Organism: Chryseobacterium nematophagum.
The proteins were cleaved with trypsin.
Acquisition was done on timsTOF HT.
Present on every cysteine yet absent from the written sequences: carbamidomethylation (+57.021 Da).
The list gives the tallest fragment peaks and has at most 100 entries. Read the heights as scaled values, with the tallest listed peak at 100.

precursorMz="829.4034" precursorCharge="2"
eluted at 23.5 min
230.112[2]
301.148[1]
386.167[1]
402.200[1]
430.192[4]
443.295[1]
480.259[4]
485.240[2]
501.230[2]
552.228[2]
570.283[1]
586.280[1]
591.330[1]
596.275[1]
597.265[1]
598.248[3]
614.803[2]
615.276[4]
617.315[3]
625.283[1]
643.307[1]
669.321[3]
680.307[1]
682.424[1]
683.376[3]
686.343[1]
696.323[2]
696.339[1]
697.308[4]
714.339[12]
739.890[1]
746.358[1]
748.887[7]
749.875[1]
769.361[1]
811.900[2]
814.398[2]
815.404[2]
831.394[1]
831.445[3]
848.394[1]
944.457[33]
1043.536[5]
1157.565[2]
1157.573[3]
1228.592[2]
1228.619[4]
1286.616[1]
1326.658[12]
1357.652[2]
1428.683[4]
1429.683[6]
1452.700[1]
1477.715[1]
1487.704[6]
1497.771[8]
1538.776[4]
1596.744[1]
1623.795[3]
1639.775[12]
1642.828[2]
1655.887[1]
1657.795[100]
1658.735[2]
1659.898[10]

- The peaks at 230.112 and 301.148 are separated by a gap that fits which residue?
  With a residue mass of 71.037, alanine (A) matches the gap of 71.036.

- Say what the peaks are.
  b2 230.112, b3 301.148, AEAN internal 386.167, a4 402.200, b4 430.192, y4 480.259, b5 501.230, y10-H2O++ 570.283, b6-H2O 597.265, b6-NH3 598.248, y11++ 614.803, b6 615.276, y5 617.315, a7 686.343, b7-H2O 696.339, b7-NH3 697.308, b7 714.339, y6 746.358, y8 944.457, y9 1043.536, y10 1157.573, y11 1228.619, y12 1357.652, y13 1428.683, y13 isotope 1429.683, precursor 1657.795

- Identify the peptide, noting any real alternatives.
  TQAEANVPTEHGTFR
ID confidence: very high, 99%

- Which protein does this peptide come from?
  GTP cyclohydrolase-2 (ribA, A0A3M7TB54), residues 4 to 18.

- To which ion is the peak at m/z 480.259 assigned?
  Ion: y4. m/z: 480.259. Corresponds to the last 4 residues (GTFR), charge 1+.